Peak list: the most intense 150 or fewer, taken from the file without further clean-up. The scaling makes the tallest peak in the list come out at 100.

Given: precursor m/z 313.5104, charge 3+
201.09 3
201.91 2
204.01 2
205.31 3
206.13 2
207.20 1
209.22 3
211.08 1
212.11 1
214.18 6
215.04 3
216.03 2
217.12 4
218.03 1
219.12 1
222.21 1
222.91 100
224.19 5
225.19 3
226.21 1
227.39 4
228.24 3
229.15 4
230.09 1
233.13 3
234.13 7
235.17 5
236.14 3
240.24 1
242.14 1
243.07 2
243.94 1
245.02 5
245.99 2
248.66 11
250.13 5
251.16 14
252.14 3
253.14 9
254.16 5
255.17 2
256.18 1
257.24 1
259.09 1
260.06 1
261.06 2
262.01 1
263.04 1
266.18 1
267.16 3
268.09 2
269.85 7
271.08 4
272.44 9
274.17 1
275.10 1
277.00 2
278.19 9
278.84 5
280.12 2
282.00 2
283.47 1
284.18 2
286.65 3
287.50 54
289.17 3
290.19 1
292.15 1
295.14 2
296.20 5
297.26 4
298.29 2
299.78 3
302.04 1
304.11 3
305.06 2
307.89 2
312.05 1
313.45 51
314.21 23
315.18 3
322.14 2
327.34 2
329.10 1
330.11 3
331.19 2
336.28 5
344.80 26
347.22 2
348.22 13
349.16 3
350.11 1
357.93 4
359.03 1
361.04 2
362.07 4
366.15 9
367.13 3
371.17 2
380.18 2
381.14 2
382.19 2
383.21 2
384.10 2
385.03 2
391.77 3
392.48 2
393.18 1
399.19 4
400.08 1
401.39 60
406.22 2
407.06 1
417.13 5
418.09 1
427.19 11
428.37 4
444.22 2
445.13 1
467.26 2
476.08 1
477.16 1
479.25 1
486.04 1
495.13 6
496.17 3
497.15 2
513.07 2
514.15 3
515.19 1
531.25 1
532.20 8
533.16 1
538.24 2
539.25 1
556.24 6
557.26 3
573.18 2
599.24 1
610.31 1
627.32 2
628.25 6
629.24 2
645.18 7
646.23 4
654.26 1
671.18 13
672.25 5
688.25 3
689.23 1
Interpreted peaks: 287.50: y4++, 344.80: y5++ +D, 401.39: y6++ +I, 251.16: b2 +HI, 366.15: b3 +D, 495.13: b4 +E, 427.19: y3-NH3, 278.19: y4-H2O++, 348.22: b3-H2O, 222.91: y3++ or a2, 367.13: b3 isotope, 428.37: y3-NH3 isotope
Putative IDs:
  HIDELRR - very high, 99%
Modified residues: none | Elemental formula: C39H67N15O12 | Intensity explained: 41% | Precursor neutral mass: 937.509 Da | Order not shown by the fragments: L5-R7

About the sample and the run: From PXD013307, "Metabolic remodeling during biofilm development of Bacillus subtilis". Source species: Bacillus subtilis subsp. subtilis NCIB 3610 = ATCC 6051 = DSM 10. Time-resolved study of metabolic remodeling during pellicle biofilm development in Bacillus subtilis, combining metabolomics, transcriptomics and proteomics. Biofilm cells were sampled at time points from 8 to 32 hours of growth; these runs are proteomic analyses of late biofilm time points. Recorded for this sample: strain: NCIB 3610; material: pellicle biofilm cells; time: 28 h. Enzymatic digestion was performed using trypsin. Precursor fragmentation: HCD. Fragment m/z values are accurate only to about 0.5.